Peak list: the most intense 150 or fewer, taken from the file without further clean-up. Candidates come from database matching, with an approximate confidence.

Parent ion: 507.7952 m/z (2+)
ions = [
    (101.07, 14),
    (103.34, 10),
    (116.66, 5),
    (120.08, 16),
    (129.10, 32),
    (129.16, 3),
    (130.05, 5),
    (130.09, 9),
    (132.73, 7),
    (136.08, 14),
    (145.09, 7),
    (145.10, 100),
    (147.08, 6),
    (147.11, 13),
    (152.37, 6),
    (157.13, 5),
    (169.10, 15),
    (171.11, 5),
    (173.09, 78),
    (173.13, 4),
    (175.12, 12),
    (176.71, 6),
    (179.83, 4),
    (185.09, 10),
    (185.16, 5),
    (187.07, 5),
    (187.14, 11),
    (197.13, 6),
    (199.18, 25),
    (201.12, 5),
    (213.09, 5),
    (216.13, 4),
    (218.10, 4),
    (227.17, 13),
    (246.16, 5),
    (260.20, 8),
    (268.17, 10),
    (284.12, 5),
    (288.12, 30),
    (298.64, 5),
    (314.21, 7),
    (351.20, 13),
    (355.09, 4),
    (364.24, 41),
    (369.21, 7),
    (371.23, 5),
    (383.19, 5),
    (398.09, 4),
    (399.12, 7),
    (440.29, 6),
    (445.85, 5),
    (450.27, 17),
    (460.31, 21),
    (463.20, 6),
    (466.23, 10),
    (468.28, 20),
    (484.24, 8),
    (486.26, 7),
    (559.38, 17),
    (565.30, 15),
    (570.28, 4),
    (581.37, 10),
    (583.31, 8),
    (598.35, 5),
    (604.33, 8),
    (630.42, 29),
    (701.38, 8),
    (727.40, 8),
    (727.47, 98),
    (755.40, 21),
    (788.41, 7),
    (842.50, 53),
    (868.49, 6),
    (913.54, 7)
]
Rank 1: TADPAVTVIK (secure)
Modified residues: none
Calculated mass: 1013.5757 Da
Precursor error: +0.1 ppm
Explained intensity: 64%
Cleavages seen: 8 of 9
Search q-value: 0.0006
Source protein: Contactin-associated protein-like 2 (Cntnap2, A0A2B4SVV2)
Location: 466-475
Stretches of unproven order: T7-V8
Peak annotations:
129.10,y1-H2O
130.09,y1-NH3
145.10,a2
147.11,y1
169.10,int PA
171.11,int AV
173.09,b2
173.13,int VT-CO
185.09,int DP-CO
187.07,int AD
201.12,int VT
213.09,int DP
260.20,y2
268.17,int PAV
284.12,int ADP
288.12,b3
314.21,int TVI
364.24,y7(2+)
369.21,int PAVT
371.23,int AVTV
383.19,int DPAV
460.31,y4
468.28,int PAVTV
559.38,y5
581.37,int PAVTVI
630.42,y6
727.47,y7
842.50,y8
913.54,y9

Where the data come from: This one is from Stylophora pistillata. Experimental condition: material: skeleton (cleaned skeletal powder); treatment: BS3 cross-linking; extract: EDTA-soluble skeletal organic matrix. Digest: trypsin. These spectra were measured on Q Exactive HF.